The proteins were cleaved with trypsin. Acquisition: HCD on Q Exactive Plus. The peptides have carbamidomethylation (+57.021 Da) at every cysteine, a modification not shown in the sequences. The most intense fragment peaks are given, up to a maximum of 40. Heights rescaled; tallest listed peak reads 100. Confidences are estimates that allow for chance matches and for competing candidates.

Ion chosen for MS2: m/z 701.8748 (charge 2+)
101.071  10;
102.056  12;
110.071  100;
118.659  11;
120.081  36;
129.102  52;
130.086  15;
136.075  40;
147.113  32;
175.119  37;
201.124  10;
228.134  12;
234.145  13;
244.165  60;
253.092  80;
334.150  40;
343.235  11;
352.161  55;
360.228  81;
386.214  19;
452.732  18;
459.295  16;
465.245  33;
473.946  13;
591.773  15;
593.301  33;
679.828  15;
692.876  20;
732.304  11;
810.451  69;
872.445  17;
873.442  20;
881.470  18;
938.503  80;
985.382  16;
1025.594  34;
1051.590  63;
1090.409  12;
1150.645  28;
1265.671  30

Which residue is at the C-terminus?
The residue is arginine (R).

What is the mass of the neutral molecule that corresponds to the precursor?
It is 1401.735 Da, since (m/z − 1.00728) × 2 gives that value.

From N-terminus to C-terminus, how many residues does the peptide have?
Length: 13 residues.

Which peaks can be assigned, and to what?
175.12 -> y1, 386.21 -> y3, 810.45 -> y7, 881.47 -> y8, 938.50 -> y9, 1051.59 -> y10, 1150.65 -> y11, 1265.67 -> y12, 253.09 -> b2, 352.16 -> b3, 465.25 -> b4, 593.30 -> b6, 334.15 -> b3-H2O, 692.88 -> prec-H2O(2+), 110.07 -> immonium H

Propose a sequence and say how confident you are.
HDVLGAPVIDNPR
Match confidence: secure, 99%

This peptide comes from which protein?
CBS domain-containing protein (AXG93_2782s1040, A0A176WQX6), residues 90 to 102.